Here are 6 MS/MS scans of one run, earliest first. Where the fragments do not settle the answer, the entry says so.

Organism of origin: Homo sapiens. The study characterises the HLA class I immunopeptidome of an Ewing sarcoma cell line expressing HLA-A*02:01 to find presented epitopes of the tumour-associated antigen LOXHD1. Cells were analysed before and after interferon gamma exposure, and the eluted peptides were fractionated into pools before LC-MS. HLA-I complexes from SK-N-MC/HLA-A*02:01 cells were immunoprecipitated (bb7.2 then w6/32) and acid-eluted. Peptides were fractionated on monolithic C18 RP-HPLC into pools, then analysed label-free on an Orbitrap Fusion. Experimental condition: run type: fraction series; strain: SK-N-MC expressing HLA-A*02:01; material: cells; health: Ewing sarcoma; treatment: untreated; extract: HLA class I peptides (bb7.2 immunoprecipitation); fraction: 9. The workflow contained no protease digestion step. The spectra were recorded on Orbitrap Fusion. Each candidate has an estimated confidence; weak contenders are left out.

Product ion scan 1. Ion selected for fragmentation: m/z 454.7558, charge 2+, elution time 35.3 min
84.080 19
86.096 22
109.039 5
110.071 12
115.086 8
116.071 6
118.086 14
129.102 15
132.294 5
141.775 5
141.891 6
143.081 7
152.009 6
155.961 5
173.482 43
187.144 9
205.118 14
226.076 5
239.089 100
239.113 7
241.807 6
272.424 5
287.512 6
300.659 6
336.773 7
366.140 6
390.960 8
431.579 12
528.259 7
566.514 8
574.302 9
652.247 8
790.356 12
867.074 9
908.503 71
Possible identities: no confident match
Precursor neutral mass: 907.497 Da

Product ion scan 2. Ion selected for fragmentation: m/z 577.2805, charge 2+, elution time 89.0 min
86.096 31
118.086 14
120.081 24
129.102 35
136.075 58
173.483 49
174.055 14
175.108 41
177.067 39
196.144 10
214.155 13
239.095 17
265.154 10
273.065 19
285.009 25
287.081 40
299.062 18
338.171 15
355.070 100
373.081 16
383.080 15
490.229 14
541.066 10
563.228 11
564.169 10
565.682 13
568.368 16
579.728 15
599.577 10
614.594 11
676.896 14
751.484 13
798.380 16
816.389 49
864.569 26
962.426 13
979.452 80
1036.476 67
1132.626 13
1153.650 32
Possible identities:
- HVVTYSEYGV, long shot, 25%
- HVTVYSEYGV, long shot, 5%
Precursor neutral mass: 1152.546 Da
Ion assignments (first sequence):
118.086: y1
136.075: immonium Y
175.108: y2
338.171: y3
490.229: b8++
798.380: b7-H2O
816.389: b7
979.452: b8
1036.476: b9

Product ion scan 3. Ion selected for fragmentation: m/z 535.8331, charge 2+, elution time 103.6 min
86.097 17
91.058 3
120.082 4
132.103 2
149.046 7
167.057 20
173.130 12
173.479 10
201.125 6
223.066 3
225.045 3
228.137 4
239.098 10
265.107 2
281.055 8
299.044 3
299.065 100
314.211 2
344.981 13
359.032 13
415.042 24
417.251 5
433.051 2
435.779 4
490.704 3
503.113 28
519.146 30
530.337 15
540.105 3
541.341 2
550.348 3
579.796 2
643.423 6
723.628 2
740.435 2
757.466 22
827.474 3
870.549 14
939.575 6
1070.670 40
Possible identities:
- LSINLLREI, near certain, 98%
Monoisotopic mass: 1069.6495 Da | Mass error: +2.0 ppm | Share of listed intensity explained: 34% | Bonds covered: 6 of 8 | Precursor neutral mass: 1069.652 Da
Ion assignments:
86.097: immonium L/I
132.103: y1
173.130: a2
201.125: b2
314.211: b3
417.251: y3
435.779: y7++
530.337: y4
541.341: b5
643.423: y5
740.435: y6-NH3
757.466: y6
870.549: y7
939.575: b8
1070.670: p

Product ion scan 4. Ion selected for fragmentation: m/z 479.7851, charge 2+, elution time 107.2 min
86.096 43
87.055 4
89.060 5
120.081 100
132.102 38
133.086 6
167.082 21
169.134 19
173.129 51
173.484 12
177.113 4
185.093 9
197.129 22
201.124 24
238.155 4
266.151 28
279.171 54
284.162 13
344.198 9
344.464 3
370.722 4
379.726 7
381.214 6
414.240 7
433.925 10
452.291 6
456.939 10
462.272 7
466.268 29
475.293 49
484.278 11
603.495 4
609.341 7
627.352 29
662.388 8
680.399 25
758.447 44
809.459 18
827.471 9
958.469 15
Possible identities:
- SLPSVPVFL, very likely, 85%
Monoisotopic mass: 957.5535 Da | Mass error: +2.2 ppm | Share of listed intensity explained: 85% | Bonds covered: 4 of 8 | Precursor neutral mass: 957.556 Da
Ion assignments:
86.096: immonium L/I
120.081: immonium F
132.102: y1
167.082: PS-H2O internal
169.134: VP-CO internal
173.129: a2
185.093: PS internal
197.129: VP internal
201.124: b2
266.151: PSV-H2O internal
279.171: y2
284.162: PSV internal
344.198: PVF internal
381.214: PSVP internal
466.268: b5-H2O
475.293: y4
484.278: b5
627.352: PSVPVF internal
662.388: b7-H2O
680.399: b7
758.447: y7
809.459: b8-H2O
827.471: b8

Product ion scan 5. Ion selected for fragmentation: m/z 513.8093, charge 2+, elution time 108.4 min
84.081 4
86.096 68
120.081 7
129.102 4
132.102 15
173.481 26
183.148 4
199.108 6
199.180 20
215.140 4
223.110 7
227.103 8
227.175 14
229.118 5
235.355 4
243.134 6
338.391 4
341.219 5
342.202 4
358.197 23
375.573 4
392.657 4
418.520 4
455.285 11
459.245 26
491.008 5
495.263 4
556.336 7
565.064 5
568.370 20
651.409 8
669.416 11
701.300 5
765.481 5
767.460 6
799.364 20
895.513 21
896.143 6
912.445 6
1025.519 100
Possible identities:
- LLLDITPEI, very likely, 95%
Monoisotopic mass: 1025.6009 Da | Mass error: +3.1 ppm | Share of listed intensity explained: 52% | Bonds covered: 5 of 8 | Precursor neutral mass: 1025.604 Da
Ion assignments:
86.096: immonium L/I
132.102: y1
199.108: TP internal
199.180: a2
215.140: IT internal
227.103: PE internal
227.175: b2
229.118: LD internal
243.134: y2-H2O
342.202: LLD internal
358.197: y3
455.285: b4
459.245: y4
568.370: b5
651.409: b6-H2O
669.416: b6
895.513: b8

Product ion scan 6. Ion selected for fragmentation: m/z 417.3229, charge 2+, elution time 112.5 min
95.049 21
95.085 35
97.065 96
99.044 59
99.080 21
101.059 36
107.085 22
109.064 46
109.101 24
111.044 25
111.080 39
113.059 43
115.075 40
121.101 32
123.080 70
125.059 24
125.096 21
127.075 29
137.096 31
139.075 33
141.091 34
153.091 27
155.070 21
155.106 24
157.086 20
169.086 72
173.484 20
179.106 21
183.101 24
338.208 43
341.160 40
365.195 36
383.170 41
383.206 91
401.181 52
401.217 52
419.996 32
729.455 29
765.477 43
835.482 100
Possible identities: not identified
Precursor neutral mass: 832.631 Da